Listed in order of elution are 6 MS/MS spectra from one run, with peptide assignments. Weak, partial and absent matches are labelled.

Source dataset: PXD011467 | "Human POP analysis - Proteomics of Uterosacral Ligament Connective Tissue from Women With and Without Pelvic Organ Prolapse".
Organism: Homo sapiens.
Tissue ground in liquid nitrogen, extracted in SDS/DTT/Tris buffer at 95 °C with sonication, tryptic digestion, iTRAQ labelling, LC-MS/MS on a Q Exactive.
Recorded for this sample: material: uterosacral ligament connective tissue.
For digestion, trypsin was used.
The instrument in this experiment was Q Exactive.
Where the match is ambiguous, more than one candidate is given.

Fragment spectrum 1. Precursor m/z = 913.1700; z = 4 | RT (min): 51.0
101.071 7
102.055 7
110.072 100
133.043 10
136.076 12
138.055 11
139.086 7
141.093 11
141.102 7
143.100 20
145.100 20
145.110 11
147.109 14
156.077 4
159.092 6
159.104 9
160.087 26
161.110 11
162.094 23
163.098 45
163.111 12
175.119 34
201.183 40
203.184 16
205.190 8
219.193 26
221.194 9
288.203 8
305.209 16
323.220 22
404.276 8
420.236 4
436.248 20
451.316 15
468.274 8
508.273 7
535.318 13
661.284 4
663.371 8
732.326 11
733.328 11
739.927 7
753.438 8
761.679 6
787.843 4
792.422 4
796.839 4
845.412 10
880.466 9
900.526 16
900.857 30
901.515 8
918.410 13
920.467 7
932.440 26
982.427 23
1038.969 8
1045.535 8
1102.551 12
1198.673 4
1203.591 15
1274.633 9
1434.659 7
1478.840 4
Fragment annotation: immonium Q at 101.071 | immonium E at 102.055 | immonium H at 110.072 | immonium C(cam) at 133.043 | y1 at 175.119 | intact tag at 305.209 | b1 at 436.248 | b2 at 535.318 | y5 at 661.284 | b3 at 663.371 | y6 at 732.326 | y6 isotope at 733.328 | b10-18^2+ at 787.843 | b4 at 792.422 | b10^2+ at 796.839 | y7 at 845.412 | b5 at 920.467 | y8 at 932.440 | b13^2+ at 982.427 | b14^2+ at 1038.969 | y9 at 1045.535 | y10 at 1102.551 | y11 at 1203.591 | y12 at 1274.633 | y13 at 1434.659
Assignment: [iTRAQ8plex]-MVQEQC[Carbamidomethyl]C[Carbamidomethyl]HSQLEELHC[Carbamidomethyl]ATGISLANEQDR via the M+2 peak
Conf.: secure
Modified residues: an iTRAQ 8-plex tag on the N-terminus, carbamidomethylation on C6, carbamidomethylation on C7 and carbamidomethylation on C16 | Bonds covered: 18 of 27 | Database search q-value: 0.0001 | Protein's organism: Homo sapiens

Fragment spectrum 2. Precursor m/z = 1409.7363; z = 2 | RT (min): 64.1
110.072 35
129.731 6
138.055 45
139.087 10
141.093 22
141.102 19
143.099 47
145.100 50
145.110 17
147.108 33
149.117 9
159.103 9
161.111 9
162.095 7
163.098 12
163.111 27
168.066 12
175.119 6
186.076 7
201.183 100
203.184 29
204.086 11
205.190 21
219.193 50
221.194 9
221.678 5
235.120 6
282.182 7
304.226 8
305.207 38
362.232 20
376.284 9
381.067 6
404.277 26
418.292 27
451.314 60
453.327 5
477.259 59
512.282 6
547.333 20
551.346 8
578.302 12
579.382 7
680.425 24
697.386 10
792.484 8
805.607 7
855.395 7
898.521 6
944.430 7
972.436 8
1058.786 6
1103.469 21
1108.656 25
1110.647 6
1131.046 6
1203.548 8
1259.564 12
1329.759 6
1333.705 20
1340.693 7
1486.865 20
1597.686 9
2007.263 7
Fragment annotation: immonium H at 110.072 | internal ALP at 282.182 | b1 at 362.232 | y1 at 451.314 | b2 at 477.259 | b3 at 578.302 | y2 at 579.382 | y3 at 680.425 | b13^2+ at 855.395 | y5 at 898.521 | b6 at 972.436 | b7 at 1103.469 | y7 at 1108.656 | b9 at 1259.564
Assignment: [iTRAQ8plex]-GDTFSC[Carbamidomethyl]MVGHEALPLAFTQK[iTRAQ8plex] via the M+1 peak
Conf.: secure
Modified residues: an iTRAQ 8-plex tag on the N-terminus, carbamidomethylation on C6 and an iTRAQ 8-plex tag on K20 | Bonds covered: 11 of 19 | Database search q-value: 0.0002 | Protein's organism: Homo sapiens

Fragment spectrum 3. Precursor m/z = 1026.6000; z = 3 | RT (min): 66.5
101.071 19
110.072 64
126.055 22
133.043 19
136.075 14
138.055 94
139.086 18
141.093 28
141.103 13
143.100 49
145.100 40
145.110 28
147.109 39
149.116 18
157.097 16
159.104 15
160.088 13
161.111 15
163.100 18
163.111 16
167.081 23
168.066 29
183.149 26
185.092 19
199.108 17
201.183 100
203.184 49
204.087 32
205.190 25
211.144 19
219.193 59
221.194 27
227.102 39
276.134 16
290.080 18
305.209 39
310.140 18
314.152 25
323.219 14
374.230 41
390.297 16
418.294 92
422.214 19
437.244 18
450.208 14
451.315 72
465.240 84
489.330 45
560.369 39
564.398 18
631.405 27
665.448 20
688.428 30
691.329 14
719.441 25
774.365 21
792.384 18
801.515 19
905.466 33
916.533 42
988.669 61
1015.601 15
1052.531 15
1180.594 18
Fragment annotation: immonium H at 110.072 | intact tag at 305.209 | a1 at 390.297 | b1 at 418.294 | internal PTNH at 450.208 | y1 at 451.315 | b2 at 489.330 | b3 at 560.369 | y2 at 564.398 | b4 at 631.405 | y3 at 665.448 | b5 at 688.428 | y10^2+ at 719.441 | b6 at 801.515 | b7 at 916.533 | y6 at 988.669 | b8 at 1015.601
Assignment: [iTRAQ8plex]-IAAAGLDVTSPEPLPTNHPLLTLK[iTRAQ8plex] via the M+1 peak
Conf.: secure
Modified residues: an iTRAQ 8-plex tag on the N-terminus and an iTRAQ 8-plex tag on K24 | Bonds covered: 13 of 23 | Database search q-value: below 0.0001 | Protein's organism: Homo sapiens

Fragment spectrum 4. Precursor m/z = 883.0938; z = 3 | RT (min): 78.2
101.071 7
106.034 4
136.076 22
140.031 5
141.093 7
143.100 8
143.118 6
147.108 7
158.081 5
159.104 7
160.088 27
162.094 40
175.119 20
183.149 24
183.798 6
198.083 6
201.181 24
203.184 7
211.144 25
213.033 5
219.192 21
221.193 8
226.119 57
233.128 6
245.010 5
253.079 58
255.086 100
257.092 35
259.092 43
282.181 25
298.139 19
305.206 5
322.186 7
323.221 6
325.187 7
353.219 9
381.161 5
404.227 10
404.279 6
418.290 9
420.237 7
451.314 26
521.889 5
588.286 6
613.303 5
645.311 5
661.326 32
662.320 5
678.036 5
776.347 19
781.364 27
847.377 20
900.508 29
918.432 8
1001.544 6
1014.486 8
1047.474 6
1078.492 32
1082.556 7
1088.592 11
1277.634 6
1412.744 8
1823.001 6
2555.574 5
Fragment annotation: immonium Q at 101.071 | y1 at 175.119 | y3 at 404.227 | y6 at 661.326 | y7 at 776.347 | b4 at 781.364 | y8 at 847.377 | y9 at 918.432 | y10 at 1047.474 | b7 at 1078.492
Assignment: [iTRAQ8plex]-M[Oxidation]EAEPAEPLAAAVEAAN[Deamidated]GAEQTR
Conf.: probable
Modified residues: an iTRAQ 8-plex tag on the N-terminus, oxidation on M1 and deamidation on N17 | Bonds covered: 9 of 22 | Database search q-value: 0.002 | Protein's organism: Homo sapiens

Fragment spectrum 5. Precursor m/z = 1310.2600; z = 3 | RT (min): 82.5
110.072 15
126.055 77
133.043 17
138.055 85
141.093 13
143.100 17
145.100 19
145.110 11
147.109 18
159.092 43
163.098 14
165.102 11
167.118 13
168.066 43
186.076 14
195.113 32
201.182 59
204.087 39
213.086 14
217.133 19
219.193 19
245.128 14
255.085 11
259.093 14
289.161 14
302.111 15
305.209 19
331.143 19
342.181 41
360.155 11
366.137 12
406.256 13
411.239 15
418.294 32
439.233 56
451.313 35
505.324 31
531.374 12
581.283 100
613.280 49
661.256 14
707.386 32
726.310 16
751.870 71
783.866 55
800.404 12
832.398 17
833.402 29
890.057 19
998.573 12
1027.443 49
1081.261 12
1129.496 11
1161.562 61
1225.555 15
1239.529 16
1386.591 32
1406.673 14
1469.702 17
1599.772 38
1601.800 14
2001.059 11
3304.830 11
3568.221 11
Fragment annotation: immonium H at 110.072 | immonium C(cam) at 133.043 | immonium W at 159.092 | y3 at 289.161 | internal C[Carbamidomethyl]LG at 331.143 | internal PPF at 342.181 | internal PDF at 360.155 | b1 at 406.256 | internal PPPF at 439.233 | b2 at 505.324 | y11-64^2+ at 581.283 | y11^2+ at 613.280 | internal PDFWD at 661.256 | b4 at 707.386 | y7-64 at 726.310 | y14-64^2+ at 751.870 | y14^2+ at 783.866 | y15^2+ at 832.398 | b6 at 1027.443 | y11-64 at 1161.562 | y11 at 1225.555 | b8 at 1239.529 | b9 at 1386.591 | y15-64 at 1599.772
Assignment: [iTRAQ8plex]-TVSDC[Carbamidomethyl]C[Carbamidomethyl]PDFWDFC[Carbamidomethyl]LGVPPPFPPIQGC[Carbamidomethyl]M[Oxidation]HGGR via the M+2 peak
Conf.: uncertain
Close rivals: [iTRAQ8plex]-TVSDC[Carbamidomethyl]C[Carbamidomethyl]PDFWDFC[Carbamidomethyl]LGVPPPFP[Oxidation]PIQGC[Carbamidomethyl]MHGGR via the M+2 peak, outside chance; [iTRAQ8plex]-TVSDC[Carbamidomethyl]C[Carbamidomethyl]PDFWDFC[Carbamidomethyl]LGVPPPFPP[Oxidation]IQGC[Carbamidomethyl]MHGGR via the M+2 peak, outside chance
Localization is not certain.
Protein's organism: Homo sapiens

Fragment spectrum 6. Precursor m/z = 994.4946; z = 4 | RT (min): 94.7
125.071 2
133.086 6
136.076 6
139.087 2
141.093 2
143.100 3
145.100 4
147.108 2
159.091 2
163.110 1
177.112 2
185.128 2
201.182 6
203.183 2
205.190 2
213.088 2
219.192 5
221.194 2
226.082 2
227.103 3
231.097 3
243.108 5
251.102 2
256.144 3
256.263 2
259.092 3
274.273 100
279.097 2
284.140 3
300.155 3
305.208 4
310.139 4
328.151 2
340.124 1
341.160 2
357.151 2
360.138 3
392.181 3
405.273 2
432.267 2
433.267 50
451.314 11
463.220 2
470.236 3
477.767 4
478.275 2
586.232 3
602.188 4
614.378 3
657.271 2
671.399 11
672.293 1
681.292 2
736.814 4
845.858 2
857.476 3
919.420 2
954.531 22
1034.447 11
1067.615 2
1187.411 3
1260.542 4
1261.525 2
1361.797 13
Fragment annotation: immonium Y at 136.076 | immonium W at 159.091 | internal AID at 300.155 | intact tag at 305.208 | internal PET-18 at 310.139 | internal PET at 328.151 | internal PWG at 341.160 | internal NQN at 357.151 | internal ETE at 360.138 | internal IDY at 392.181 | a1 at 405.273 | b1 at 433.267 | y1 at 451.314 | internal AIDY at 463.220 | internal INQN at 470.236 | y5^2+ at 477.767 | internal PETEE at 586.232 | internal PNC[Carbamidomethyl]DD at 602.188 | y2 at 614.378 | internal PETEEA at 657.271 | y3 at 671.399 | y4 at 857.476 | b5 at 919.420 | y5 at 954.531 | b6 at 1034.447 | y6 at 1067.615 | b8 at 1260.542
Assignment: [iTRAQ8plex]-QPNC[Carbamidomethyl]DDPETEEAALVAIDYINQNLPWGYK[iTRAQ8plex] via the M+3 peak
Conf.: favoured
Close rivals: [iTRAQ8plex]-QPNC[Carbamidomethyl]DDPETEEAALVAIDYINQN[Deamidated]LPWGYK[iTRAQ8plex] via the M+2 peak, outside chance; [iTRAQ8plex]-QPNC[Carbamidomethyl]DDPETEEAALVAIDYIN[Deamidated]QNLPWGYK[iTRAQ8plex] via the M+2 peak, outside chance
Either deamidation, or the instrument picked a heavier isotope.
Protein's organism: Homo sapiens